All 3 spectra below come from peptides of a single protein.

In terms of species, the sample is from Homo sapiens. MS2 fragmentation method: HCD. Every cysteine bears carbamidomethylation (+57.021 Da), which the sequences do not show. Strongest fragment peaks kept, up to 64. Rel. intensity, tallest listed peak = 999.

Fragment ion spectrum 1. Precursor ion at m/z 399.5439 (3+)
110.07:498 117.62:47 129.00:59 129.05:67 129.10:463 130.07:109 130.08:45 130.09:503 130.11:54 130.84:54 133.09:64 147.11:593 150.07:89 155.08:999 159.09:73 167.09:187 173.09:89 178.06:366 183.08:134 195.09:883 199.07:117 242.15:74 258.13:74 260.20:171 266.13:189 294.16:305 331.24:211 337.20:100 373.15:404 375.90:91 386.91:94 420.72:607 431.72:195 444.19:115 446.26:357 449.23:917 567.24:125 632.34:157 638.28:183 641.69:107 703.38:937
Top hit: EAVGHAWDALK
Confidence: confident
Matched peaks:
110.07 498 imm H
117.62 47 unassigned
129.00 59 unassigned
129.05 67 unassigned
129.10 463 y1-H2O
130.07 109 unassigned
130.08 45 unassigned
130.09 503 y1-NH3
130.11 54 unassigned
130.84 54 unassigned
133.09 64 unassigned
147.11 593 y1
150.07 89 unassigned
155.08 999 unassigned
159.09 73 imm W
167.09 187 int GH-CO
173.09 89 a2
178.06 366 unassigned
183.08 134 b2-H2O
195.09 883 int GH
199.07 117 unassigned
242.15 74 unassigned
258.13 74 int AW
260.20 171 y2
266.13 189 int GHA
294.16 305 int VGH
331.24 211 y3
337.20 100 unassigned
373.15 404 int AWD
375.90 91 unassigned
386.91 94 unassigned
420.72 607 y7^2+
431.72 195 unassigned
444.19 115 int AWDA
446.26 357 y4
449.23 917 y8^2+
567.24 125 unassigned
632.34 157 y5
638.28 183 unassigned
641.69 107 unassigned
703.38 937 y6

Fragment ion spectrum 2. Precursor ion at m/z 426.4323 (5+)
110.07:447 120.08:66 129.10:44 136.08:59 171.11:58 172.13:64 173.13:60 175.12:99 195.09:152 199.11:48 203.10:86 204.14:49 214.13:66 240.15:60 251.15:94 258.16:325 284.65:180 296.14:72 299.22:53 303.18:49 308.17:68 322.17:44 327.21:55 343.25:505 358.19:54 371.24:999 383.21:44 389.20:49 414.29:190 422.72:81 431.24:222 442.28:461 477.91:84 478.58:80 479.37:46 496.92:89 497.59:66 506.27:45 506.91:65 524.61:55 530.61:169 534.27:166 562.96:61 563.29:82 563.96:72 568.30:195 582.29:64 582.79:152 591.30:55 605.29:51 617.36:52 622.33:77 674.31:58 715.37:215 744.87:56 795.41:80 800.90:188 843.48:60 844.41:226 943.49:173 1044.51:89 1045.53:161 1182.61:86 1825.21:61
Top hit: RTIAPTGHLHTVEFHQQR
Confidence: confident
Matched peaks:
110.07 447 imm H
120.08 66 imm F
129.10 44 unassigned
136.08 59 unassigned
171.11 58 int PT-CO
172.13 64 unassigned
173.13 60 unassigned
175.12 99 y1
195.09 152 int GH
199.11 48 int PT
203.10 86 unassigned
204.14 49 unassigned
214.13 66 unassigned
240.15 60 b2-H2O
251.15 94 int HL
258.16 325 b2
284.65 180 y4^2+
296.14 72 int TGH
299.22 53 unassigned
303.18 49 y2
308.17 68 int GHL
322.17 44 unassigned
327.21 55 unassigned
343.25 505 a3
358.19 54 y5^2+
371.24 999 b3
383.21 44 unassigned
389.20 49 unassigned
414.29 190 a4
422.72 81 y6^2+
431.24 222 y3
442.28 461 b4
477.91 84 y11^3+
478.58 80 unassigned
479.37 46 unassigned
496.92 89 y12^3+
497.59 66 unassigned
506.27 45 unassigned
506.91 65 unassigned
524.61 55 unassigned
530.61 169 y13^3+
534.27 166 unassigned
562.96 61 y14^3+
563.29 82 y14^3+ isotope
563.96 72 unassigned
568.30 195 y4
582.29 64 y9-H2O^2+
582.79 152 y9-NH3^2+
591.30 55 y9^2+
605.29 51 unassigned
617.36 52 unassigned
622.33 77 unassigned
674.31 58 unassigned
715.37 215 y5
744.87 56 y12^2+
795.41 80 y13^2+
800.90 188 unassigned
843.48 60 unassigned
844.41 226 y6
943.49 173 y7
1044.51 89 unassigned
1045.53 161 unassigned
1182.61 86 unassigned
1825.21 61 unassigned

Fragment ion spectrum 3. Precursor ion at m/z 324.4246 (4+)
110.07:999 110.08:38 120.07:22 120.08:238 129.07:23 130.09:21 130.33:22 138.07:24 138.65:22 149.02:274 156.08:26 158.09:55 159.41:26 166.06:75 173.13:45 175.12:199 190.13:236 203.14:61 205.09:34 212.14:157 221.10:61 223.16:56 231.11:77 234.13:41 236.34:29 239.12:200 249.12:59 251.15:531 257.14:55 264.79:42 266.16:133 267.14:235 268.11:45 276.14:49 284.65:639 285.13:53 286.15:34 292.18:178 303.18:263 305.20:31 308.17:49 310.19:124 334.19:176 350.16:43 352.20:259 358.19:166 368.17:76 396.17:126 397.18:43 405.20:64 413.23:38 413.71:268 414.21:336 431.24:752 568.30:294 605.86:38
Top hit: LHTVEFHQQR
Confidence: confident
Matched peaks:
110.07 999 imm H
110.08 38 unassigned
120.07 22 unassigned
120.08 238 imm F
129.07 23 unassigned
130.09 21 unassigned
130.33 22 unassigned
138.07 24 unassigned
138.65 22 unassigned
149.02 274 unassigned
156.08 26 unassigned
158.09 55 y1-NH3
159.41 26 unassigned
166.06 75 unassigned
173.13 45 unassigned
175.12 199 y1
190.13 236 unassigned
203.14 61 unassigned
205.09 34 unassigned
212.14 157 unassigned
221.10 61 int HT-H2O
223.16 56 a2
231.11 77 unassigned
234.13 41 unassigned
236.34 29 unassigned
239.12 200 int HT
249.12 59 unassigned
251.15 531 b2
257.14 55 unassigned
264.79 42 unassigned
266.16 133 unassigned
267.14 235 unassigned
268.11 45 unassigned
276.14 49 y4-NH3^2+
284.65 639 y4^2+
285.13 53 unassigned
286.15 34 y2-NH3
292.18 178 unassigned
303.18 263 y2
305.20 31 unassigned
308.17 49 unassigned
310.19 124 unassigned
334.19 176 b3-H2O
350.16 43 unassigned
352.20 259 b3
358.19 166 y5^2+
368.17 76 unassigned
396.17 126 unassigned
397.18 43 unassigned
405.20 64 unassigned
413.23 38 y3-H2O
413.71 268 y6-H2O^2+
414.21 336 y3-NH3
431.24 752 y3
568.30 294 y4
605.86 38 unassigned

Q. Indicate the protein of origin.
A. tRNA (adenine(58)-N(1))-methyltransferase catalytic subunit TRMT61A (TRMT61A, Q96FX7).

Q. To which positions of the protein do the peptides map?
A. RTIAPTGHLHTVEFHQQR (123-140), LHTVEFHQQR (131-140), EAVGHAWDALK (187-197).

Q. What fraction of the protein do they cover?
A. Of 289 residues, they cover 29 (10%).